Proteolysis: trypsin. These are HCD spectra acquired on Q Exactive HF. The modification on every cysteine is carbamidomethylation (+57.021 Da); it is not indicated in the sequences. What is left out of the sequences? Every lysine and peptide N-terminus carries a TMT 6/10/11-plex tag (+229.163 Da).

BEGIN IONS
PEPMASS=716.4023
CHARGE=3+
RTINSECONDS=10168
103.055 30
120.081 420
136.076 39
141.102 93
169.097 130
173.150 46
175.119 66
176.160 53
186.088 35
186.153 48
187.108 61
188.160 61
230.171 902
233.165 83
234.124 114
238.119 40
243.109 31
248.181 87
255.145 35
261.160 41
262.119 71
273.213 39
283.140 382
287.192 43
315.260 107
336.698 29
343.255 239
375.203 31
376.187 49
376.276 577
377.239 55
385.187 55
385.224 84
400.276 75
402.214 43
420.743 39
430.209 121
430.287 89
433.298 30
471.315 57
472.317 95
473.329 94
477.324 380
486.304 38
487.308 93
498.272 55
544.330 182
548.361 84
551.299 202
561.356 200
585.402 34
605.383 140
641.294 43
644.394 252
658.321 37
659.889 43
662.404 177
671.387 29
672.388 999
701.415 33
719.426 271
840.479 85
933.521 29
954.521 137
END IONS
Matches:
* LSGGQPANFLDVGGGATK	0.99
Elemental formula: C89[13C]8H157N23[15N]2O29
Precursor mass error: +2.9 ppm
Matched intensity: 77%
Bonds covered: 14 of 17
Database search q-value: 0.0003
Labelled peaks:
b(5)+: 672.388
cleaved tag: 230.171
y(1)+: 376.276
imm. F: 120.081
GQP internal: 283.140
y(2)+: 477.324
y(6)+: 719.426
y(5)-H2O+: 644.394
b(1)+: 343.255
b(4)+: 544.330
y(5)+: 662.404
y(4)+: 605.383
b(8)+: 954.521
PA internal: 169.097
PANF internal: 430.209
NF-CO internal: 234.124
a(1)+: 315.260
b(3)+: 487.308
PA-CO internal: 141.102
b(2)+: 430.287
b(7)+: 840.479
y(3)+: 548.361
FL-CO internal: 233.165
NF internal: 262.119
FLD internal: 376.187
FL internal: 261.160
PANFLD internal: 658.321
GQ internal: 186.088
y(6)-H2O+: 701.415
NFL internal: 375.203
GGQ internal: 243.109
y(8)+: 933.521